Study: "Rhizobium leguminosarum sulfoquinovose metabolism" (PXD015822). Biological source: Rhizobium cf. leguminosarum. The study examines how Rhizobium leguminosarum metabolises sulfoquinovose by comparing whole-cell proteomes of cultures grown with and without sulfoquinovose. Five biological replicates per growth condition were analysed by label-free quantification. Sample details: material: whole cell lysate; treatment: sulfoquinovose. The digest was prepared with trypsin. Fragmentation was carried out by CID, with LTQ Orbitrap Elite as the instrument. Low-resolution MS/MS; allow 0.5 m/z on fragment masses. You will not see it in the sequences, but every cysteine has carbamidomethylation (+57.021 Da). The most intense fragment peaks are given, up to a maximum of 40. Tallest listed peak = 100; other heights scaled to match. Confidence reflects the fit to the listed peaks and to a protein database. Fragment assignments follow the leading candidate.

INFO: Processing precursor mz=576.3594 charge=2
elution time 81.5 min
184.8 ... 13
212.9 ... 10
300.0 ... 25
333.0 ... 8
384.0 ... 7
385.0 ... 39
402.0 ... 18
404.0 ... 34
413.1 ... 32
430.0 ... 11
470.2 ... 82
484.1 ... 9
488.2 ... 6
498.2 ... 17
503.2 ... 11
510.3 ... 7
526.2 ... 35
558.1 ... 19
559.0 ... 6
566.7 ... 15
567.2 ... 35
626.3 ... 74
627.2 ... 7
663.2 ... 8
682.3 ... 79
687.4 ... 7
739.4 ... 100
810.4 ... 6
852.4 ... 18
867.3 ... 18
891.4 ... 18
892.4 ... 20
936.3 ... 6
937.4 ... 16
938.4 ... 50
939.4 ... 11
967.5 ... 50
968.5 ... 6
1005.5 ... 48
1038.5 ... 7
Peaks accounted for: {"470.2": "y4", "626.3": "y5 +R", "739.4": "y6 +I", "852.4": "y7 +I", "967.5": "y8 +D", "484.1": "y8 2+", "1038.5": "y9 +A", "184.8": "b2 +LA", "300.0": "b3 +D", "413.1": "b4 +I", "526.2": "b5 +I", "682.3": "b6 +R", "892.4": "b8 +PL", "1005.5": "b9 +L", "503.2": "b9 2+", "567.2": "parent-H2O 2+", "627.2": "y5 isotope", "968.5": "y8 isotope"}
Rank 1: LADIIRPLLQ (prob. 99%)
Calculated mass: 1150.7074 Da; Precursor error: -2.7 ppm; Cleavages seen: 8 of 9; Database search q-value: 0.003; Residues the ladder does not order: P7-L8